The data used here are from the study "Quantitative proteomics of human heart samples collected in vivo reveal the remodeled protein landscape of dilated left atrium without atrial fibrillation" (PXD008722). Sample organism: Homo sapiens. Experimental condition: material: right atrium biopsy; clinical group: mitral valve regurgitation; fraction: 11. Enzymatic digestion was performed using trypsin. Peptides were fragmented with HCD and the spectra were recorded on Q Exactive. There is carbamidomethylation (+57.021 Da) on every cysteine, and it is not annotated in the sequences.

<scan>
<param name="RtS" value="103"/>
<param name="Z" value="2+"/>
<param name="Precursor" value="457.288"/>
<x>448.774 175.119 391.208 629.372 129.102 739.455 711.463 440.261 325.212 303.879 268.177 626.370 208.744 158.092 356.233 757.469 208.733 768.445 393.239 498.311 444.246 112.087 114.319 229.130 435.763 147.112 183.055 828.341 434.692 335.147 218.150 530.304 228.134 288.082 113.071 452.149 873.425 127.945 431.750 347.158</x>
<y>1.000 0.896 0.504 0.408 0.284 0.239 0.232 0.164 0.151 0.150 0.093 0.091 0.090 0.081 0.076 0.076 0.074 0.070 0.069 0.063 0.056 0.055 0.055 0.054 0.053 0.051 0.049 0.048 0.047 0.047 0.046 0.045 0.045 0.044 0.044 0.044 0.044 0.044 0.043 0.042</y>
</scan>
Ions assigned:
- y1, 175.119
- y4, 530.304
- y5, 629.372
- y6^2+, 393.239
- b4, 498.311
- b5, 626.370
- b6, 739.455
- y1-17, 158.092
- y6-17, 768.445
- b2-17, 268.177
- a6, 711.463
- precursor-17^2+, 448.774
- imm R-17, 112.087
Putative IDs:
#1 KRVNQLR (99%)
Formula: C38H72N16O10
Theoretical neutral mass: 912.5617 Da
Backbone bonds with an ion: 6 of 6
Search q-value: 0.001
Protein's organism: Homo sapiens